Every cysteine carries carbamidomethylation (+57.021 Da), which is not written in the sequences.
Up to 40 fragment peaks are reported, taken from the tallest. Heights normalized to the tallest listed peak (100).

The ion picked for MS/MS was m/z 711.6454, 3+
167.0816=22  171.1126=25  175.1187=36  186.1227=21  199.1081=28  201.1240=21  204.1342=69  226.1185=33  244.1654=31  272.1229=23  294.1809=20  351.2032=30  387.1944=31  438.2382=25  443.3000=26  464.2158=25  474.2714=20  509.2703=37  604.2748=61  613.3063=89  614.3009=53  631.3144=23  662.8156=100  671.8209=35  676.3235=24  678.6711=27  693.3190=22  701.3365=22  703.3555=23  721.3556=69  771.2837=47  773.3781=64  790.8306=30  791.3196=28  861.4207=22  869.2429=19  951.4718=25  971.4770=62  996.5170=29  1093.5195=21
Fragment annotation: 474.2714 [y5] | 676.3235 [y7] | 773.3781 [y8] | 387.1944 [y8²⁺] | 971.4770 [y10] | 869.2429 [b8] | 771.2837 [b8-H3PO4]
Candidate: AADS[Phospho]DDDVPPVPTPSDGGVNK
Reliability: 0.90
Modified residues: phosphorylation on S4
Calculated monoisotopic mass: 2131.8947 Da
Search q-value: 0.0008
Organism: Mus musculus
Residues the ladder does not order: A1-V8, P9-V11, P12-T13, S15-D16, G17-K21

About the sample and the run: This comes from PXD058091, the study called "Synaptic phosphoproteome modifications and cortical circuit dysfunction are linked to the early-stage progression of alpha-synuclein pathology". The sample material stems from Mus musculus. Conditions of this sample: strain: C57; material: sensorimotor cortex homogenate; treatment: monomeric alpha-synuclein (control); time: 3 months post-injection; extract: phosphopeptide enrichment (PolyMAC). Peptides were generated by digestion with trypsin. Spectra were recorded on Orbitrap Fusion Lumos using HCD fragmentation.